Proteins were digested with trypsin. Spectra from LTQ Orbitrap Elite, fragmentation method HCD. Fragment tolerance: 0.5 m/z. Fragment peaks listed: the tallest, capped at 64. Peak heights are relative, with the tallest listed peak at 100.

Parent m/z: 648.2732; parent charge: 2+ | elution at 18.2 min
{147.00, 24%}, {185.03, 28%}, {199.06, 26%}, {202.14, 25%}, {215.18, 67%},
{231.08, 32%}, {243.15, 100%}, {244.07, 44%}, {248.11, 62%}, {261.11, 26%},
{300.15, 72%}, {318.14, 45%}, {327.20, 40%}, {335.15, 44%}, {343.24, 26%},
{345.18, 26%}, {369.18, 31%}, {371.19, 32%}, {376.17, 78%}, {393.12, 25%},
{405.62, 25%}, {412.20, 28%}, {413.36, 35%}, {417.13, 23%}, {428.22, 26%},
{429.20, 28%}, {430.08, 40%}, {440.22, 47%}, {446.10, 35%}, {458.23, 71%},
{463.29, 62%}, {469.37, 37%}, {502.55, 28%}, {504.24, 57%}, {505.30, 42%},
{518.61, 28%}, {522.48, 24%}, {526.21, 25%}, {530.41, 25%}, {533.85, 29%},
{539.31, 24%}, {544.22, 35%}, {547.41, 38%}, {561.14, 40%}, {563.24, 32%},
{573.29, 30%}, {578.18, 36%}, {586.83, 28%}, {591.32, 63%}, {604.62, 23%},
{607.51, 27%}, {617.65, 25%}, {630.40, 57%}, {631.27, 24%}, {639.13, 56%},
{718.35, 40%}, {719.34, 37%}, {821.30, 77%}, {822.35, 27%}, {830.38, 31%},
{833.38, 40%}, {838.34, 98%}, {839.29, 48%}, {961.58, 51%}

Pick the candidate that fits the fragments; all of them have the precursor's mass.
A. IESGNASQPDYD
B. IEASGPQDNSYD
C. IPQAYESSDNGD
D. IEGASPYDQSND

D fits best. b and y ions that find a matching peak: 2 for A, 3 for B, 1 for C and 12 for D.

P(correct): 99%
Matched peaks: 215.18 is a2, 243.15 is b2, 248.11 is y2, 300.15 is b3, 335.15 is y3, 343.24 is a4, 371.19 is b4, 440.22 is b5-H2O, 458.23 is b5, 463.29 is y4, 578.18 is y5, 639.13 is precursor-H2O++, 718.35 is b7, 833.38 is b8, 838.34 is y7, 839.29 is y7 isotope, 961.58 is b9